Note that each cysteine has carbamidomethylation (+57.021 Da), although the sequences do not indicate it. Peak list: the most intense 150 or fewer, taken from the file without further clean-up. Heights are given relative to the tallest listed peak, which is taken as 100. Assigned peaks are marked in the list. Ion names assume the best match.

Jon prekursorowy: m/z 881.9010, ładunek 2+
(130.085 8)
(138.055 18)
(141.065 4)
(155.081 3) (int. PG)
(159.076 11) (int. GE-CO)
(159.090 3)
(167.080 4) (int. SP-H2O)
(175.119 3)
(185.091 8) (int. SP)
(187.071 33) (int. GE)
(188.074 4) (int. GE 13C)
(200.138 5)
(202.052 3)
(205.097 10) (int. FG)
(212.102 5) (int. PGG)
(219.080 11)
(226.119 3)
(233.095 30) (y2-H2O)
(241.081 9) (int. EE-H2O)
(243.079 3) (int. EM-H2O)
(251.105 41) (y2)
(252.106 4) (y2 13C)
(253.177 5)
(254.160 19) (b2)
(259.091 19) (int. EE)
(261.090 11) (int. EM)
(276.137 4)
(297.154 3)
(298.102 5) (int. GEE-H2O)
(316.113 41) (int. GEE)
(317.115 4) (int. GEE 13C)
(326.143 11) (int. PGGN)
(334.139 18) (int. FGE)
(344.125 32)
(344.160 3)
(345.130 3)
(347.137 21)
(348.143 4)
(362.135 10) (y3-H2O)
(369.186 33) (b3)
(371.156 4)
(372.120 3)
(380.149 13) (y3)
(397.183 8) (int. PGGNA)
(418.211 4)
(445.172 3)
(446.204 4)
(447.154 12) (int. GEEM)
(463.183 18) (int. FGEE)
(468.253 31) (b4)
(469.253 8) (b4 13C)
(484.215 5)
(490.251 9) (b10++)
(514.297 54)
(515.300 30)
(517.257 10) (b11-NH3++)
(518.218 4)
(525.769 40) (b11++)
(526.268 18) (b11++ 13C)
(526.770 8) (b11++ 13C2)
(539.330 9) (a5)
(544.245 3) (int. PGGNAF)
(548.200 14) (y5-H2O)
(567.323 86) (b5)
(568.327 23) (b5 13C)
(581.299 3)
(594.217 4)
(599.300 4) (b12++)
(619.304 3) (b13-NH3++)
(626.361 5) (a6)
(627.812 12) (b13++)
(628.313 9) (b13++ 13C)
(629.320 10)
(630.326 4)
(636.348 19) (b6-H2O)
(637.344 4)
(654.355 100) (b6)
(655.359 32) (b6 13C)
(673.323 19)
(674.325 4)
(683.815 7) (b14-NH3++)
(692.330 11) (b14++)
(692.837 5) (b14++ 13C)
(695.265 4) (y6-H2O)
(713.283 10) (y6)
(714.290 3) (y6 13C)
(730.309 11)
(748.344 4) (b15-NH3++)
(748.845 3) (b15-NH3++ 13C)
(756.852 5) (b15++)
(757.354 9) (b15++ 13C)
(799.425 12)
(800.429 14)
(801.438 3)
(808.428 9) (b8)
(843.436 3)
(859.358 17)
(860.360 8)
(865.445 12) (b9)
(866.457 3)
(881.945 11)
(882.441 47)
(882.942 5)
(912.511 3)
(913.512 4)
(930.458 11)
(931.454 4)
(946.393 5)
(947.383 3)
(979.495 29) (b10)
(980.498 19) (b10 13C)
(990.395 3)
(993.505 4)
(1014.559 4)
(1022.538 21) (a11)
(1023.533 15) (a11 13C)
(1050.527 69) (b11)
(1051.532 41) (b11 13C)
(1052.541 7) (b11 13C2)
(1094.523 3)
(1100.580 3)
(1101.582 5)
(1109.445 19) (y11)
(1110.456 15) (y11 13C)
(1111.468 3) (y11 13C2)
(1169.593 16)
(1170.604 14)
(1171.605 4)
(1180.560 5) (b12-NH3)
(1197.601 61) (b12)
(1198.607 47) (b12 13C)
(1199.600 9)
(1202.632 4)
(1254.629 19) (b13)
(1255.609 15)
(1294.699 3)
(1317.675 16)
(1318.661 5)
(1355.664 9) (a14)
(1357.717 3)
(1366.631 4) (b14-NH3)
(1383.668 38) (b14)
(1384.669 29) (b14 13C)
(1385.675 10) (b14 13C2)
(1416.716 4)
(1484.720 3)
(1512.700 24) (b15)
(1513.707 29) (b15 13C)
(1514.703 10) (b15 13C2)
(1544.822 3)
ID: RPDVVSPGGNAFGEEMT
Reliability: 90%
Could also be: nothing close
Precursor mass error: -6.7 ppm
Intensity explained: 71%
Bonds covered: 13 of 16
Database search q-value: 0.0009
Specificity: one end was not made by the enzyme

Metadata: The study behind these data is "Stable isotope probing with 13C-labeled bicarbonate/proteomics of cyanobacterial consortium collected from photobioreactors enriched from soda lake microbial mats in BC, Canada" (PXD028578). Protein cleavage by trypsin. Instrument: Q Exactive; fragmentation: HCD.